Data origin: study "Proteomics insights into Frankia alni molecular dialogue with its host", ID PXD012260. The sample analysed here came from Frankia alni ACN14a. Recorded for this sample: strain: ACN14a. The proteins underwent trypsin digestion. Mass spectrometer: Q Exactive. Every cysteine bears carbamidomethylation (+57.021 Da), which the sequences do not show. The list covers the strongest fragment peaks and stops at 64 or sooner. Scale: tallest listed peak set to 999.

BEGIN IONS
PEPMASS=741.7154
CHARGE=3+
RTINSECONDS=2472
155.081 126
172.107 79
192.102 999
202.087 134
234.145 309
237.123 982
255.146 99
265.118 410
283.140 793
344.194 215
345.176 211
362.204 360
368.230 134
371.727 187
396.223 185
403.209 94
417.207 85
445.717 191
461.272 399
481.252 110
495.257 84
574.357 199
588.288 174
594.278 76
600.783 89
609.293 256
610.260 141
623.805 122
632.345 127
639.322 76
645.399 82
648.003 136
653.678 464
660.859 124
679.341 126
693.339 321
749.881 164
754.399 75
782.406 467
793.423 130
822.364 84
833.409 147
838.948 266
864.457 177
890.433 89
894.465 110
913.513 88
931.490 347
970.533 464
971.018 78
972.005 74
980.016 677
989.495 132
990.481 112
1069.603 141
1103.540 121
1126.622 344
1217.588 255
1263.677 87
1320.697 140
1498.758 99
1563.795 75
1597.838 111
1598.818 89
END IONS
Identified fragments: 234.145 y2, 362.204 y3, 461.272 y4, 574.357 y5, 645.399 y6, 371.727 y7²⁺, 913.513 y9, 970.533 y10, 1069.603 y11, 1126.622 y12, 1263.677 y13, 632.345 y13²⁺, 1320.697 y14, 660.859 y14²⁺, 1563.795 y16, 782.406 y16²⁺, 838.948 y17²⁺, 931.490 y19²⁺, 980.016 y20²⁺, 653.678 y20³⁺, 265.118 b2, 344.194 y3-H2O, 345.176 y3-NH3, 894.465 y18-NH3²⁺, 971.018 y20-H2O²⁺, 237.123 a2, 155.081 internal-PG, 283.140 internal-PGQ, 396.223 internal-PGQI, 639.322 internal-PGQIGW
Sequence: YTPGQIGWGHGVGGNPALVQSK
Confidence: 99%
Monoisotopic mass: 2222.1232 Da
Precursor error: +0.5 ppm
Matched intensity: 62%
Measured neutral mass: 2222.124 Da
Order taken from the database: Y1-T2, G4-Q5, G7-W8, G14-N15, S21-K22